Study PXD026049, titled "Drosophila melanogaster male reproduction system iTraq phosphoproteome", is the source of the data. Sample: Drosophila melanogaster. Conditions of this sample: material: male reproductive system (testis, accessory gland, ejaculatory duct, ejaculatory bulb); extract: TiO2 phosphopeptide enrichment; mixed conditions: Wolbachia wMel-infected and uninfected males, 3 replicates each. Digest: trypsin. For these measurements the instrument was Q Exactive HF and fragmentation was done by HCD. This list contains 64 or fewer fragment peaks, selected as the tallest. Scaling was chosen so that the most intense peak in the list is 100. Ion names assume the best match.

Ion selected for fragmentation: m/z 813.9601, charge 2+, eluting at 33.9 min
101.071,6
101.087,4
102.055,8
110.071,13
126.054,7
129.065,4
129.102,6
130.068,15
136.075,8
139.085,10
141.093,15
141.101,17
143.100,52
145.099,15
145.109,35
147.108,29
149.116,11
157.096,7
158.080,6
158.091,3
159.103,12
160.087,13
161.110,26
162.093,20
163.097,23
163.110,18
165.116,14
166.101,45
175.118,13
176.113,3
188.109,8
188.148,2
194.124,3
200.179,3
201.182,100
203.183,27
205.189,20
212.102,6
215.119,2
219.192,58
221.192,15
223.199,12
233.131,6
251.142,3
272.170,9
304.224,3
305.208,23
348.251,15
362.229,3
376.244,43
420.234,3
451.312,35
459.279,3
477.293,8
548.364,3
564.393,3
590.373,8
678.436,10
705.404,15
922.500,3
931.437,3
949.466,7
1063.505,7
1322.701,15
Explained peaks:
  102.055 imm. E
  305.208 cleaved tag
  348.251 a1
  376.244 b1
  451.312 y1
  459.279 b2-H2O
  477.293 b2
  564.393 y2
  590.373 b3
  678.436 y3
  705.404 b4
  922.500 y5
  949.466 b6
  1063.505 b7
Candidates:
1. [iTRAQ8plex]-ATLDEDNLK[iTRAQ8plex] 0.99
Chemical formula: C56[13C]14H119N17[15N]2O24
Bond coverage: 7 of 8
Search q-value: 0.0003
Protein match: Heat shock 70 kDa protein cognate 4 (Hsc70-4, P11147)
Position in protein: 551-559
Organism: Drosophila melanogaster